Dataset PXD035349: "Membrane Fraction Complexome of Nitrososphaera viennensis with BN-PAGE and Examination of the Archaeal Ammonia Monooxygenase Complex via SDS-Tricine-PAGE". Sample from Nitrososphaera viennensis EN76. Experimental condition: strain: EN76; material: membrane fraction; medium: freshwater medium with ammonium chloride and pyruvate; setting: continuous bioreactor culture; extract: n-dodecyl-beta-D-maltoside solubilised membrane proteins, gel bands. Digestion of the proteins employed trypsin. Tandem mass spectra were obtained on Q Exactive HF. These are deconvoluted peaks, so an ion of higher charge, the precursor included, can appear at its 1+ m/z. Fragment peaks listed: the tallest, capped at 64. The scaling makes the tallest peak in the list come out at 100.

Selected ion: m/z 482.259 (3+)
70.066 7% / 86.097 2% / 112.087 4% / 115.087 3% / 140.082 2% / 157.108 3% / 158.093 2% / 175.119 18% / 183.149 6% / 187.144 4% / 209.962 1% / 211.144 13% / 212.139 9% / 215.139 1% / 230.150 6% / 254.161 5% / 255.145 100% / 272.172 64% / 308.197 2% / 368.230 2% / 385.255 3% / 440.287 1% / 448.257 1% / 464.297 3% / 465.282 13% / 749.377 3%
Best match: KTSIGIELESDPR
Match confidence: possible
Alternatives: n/a
Measured neutral mass: 1443.755 Da
Explained peaks: imm P at 70.066, imm L/I at 86.097, imm R-NH3 at 112.087, y1-H2O at 157.108, y1-NH3 at 158.093, y1 at 175.119, b2-H2O at 212.139, b2 at 230.150, y2-H2O at 254.161, y2-NH3 at 255.145, y2 at 272.172